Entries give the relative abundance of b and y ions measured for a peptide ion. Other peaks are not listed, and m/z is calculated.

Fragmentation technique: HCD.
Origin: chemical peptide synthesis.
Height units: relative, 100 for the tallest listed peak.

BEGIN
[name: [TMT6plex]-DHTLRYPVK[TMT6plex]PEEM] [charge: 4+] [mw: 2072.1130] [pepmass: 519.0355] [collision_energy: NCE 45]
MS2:
150.058   63 y1
241.632   13 b2^2
279.101   4 y2
284.835   10 b5^3
292.156   20 b3^2
339.189   6 b6^3
345.197   100 b1
348.698   3 b4^2
426.748   64 b5^2
482.256   32 b2
505.196   8 y4
508.280   17 b6^2
523.649   23 b9^3
556.806   9 b7^2
583.304   14 b3
599.014   7 b11^3
606.340   13 b8^2
611.323   2 y8^2
696.388   9 b4
852.489   3 b5
862.454   3 y5
1211.673   4 b8
END

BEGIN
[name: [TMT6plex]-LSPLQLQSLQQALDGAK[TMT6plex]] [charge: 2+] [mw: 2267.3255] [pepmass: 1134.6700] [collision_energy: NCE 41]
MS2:
343.254   59 b1
376.276   45 y1
430.286   66 b2
447.313   12 y2
504.334   100 y3
527.339   5 b3
619.361   18 y4
640.423   24 b4
732.445   14 y5
768.482   43 b5
803.482   14 y6
881.566   14 b6
931.541   7 y7
1009.624   11 b7
1059.600   3 y8
1096.656   7 b8
1172.684   2 y9
1209.740   2 b9
1259.716   4 y10
1337.799   3 b10
END

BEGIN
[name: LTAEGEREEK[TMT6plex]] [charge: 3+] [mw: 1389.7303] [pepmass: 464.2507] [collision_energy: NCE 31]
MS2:
215.139   9 b2
376.276   8 y1
395.735   3 y4^2
460.256   2 y5^2
488.767   20 y6^2
505.318   4 y2
553.288   22 y7^2
588.807   100 y8^2
634.361   2 y3
639.330   60 y9^2
END

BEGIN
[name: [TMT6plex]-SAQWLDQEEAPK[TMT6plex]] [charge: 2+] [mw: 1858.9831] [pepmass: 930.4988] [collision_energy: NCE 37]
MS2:
317.202   22 b1
376.276   18 y1
388.239   24 b2
473.328   95 y2
516.298   53 b3
544.366   25 y3
673.408   11 y4
702.377   30 b4
802.451   8 y5
815.461   16 b5
930.488   100 b6
1045.536   10 y7
1058.547   10 b7
1158.620   7 y8
1187.589   12 b8
1316.632   15 b9
1344.700   4 y9
1387.669   10 b10
1472.758   1 y10
1543.795   1 y11
END

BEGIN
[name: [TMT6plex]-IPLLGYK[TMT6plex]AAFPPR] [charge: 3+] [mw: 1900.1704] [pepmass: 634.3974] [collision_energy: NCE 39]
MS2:
175.119   12 y1
272.172   4 y2
343.254   85 b1
369.224   22 y3
440.307   2 b2
508.316   4 y7^2
516.293   5 y4
553.391   8 b3
587.330   4 y5
589.848   4 y8^2
618.359   11 y9^2
622.413   8 b7^2
657.931   8 b8^2
658.367   5 y6
666.475   3 b4
674.901   12 y10^2
693.450   15 b9^2
723.497   2 b5
731.443   5 y11^2
766.984   14 b10^2
779.969   100 y12^2
1015.625   2 y7
1235.710   3 y9
1348.794   2 y10
END

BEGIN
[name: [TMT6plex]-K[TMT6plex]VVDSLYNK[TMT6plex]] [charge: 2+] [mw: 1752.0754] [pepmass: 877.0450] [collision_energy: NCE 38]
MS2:
376.276   45 y1
450.800   9 b4^2
490.319   38 y2
494.316   6 b5^2
550.858   5 b6^2
587.428   76 b1
632.389   5 b7^2
653.382   31 y3
686.497   35 b2
689.411   3 b8^2
766.466   10 y4
785.565   21 b3
853.498   73 y5
900.592   100 b4
968.525   16 y6
987.624   18 b5
1067.593   19 y7
1100.708   21 b6
1166.662   21 y8
1263.771   12 b7
1377.814   12 b8
END

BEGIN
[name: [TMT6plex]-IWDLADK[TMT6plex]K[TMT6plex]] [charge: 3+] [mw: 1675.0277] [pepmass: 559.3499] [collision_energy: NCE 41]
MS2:
343.254   82 b1
367.270   88 y2^2
376.276   42 y1
424.784   9 y3^2
460.302   13 y4^2
516.845   63 y5^2
529.334   17 b2
574.358   14 y6^2
644.361   100 b3
650.887   5 b7^2
667.398   39 y7^2
733.534   15 y2
757.445   20 b4
828.482   11 b5
848.561   8 y3
919.598   11 y4
943.509   36 b6
1032.682   6 y5
1147.709   7 y6
1333.788   3 y7
END

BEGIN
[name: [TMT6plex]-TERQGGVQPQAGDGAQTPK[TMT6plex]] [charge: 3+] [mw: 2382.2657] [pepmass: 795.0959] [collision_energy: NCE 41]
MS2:
237.168   4 y2^2
308.684   5 b3^2
331.218   11 b1
372.714   2 b4^2
376.276   48 y1
401.224   1 b5^2
429.735   12 b6^2
460.260   15 b2
473.328   100 y2
479.269   8 b7^2
543.299   22 b8^2
591.825   7 b9^2
616.362   10 b3
655.854   8 b10^2
691.373   2 b11^2
702.435   4 y4
744.420   1 b4
777.397   5 b13^2
801.442   3 b5
805.908   2 b14^2
820.434   2 y15^2
830.493   8 y6
841.426   36 b15^2
858.463   11 b6
884.463   2 y16^2
945.520   2 y7
957.531   15 b7
1002.542   2 y8
1073.579   1 y9
1085.590   11 b8
1310.701   2 b10
1553.787   2 b13
END